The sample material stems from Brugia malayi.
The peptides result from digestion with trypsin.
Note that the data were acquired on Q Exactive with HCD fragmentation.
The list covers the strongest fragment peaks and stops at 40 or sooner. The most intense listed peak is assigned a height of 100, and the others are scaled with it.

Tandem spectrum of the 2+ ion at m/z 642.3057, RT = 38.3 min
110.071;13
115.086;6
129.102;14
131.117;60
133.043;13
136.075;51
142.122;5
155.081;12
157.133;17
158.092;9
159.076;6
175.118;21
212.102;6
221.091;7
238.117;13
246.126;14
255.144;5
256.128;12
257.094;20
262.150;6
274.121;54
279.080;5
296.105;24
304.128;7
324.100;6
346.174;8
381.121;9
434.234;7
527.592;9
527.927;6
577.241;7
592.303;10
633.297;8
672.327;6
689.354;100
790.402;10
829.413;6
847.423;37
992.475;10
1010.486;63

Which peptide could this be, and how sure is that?
LC(cam)YGTPGTATSR 99%

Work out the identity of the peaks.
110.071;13 unassigned
115.086;6 unassigned
129.102;14 unassigned
131.117;60 unassigned
133.043;13 imm(C(cam))
136.075;51 imm(Y)
142.122;5 unassigned
155.081;12 internal PG
157.133;17 unassigned
158.092;9 y1-NH3
159.076;6 internal GT
175.118;21 y1
212.102;6 unassigned
221.091;7 internal YG
238.117;13 internal GTP-H2O
246.126;14 a2
255.144;5 unassigned
256.128;12 internal GTP
257.094;20 unassigned
262.150;6 y2
274.121;54 b2
279.080;5 unassigned
296.105;24 internal C(cam)Y-CO
304.128;7 unassigned
324.100;6 internal C(cam)Y
346.174;8 y3-NH3
381.121;9 internal C(cam)YG
434.234;7 y4
527.592;9 unassigned
527.927;6 unassigned
577.241;7 b5-H2O
592.303;10 y6
633.297;8 parent-H2O++
672.327;6 y7-NH3
689.354;100 y7
790.402;10 y8
829.413;6 y9-H2O
847.423;37 y9
992.475;10 y10-H2O
1010.486;63 y10

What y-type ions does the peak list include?
y1, y2, y4, y6, y7, y8, y9 and y10.

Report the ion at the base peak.
Assignment for m/z 689.354: y7, i.e. the last 7 residues (PGTATSR), charge 1+.

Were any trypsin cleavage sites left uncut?
Missed cleavages: none.

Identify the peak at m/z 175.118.
You are looking at y1 at m/z 175.118, which corresponds to the last residue (R), charge 1+.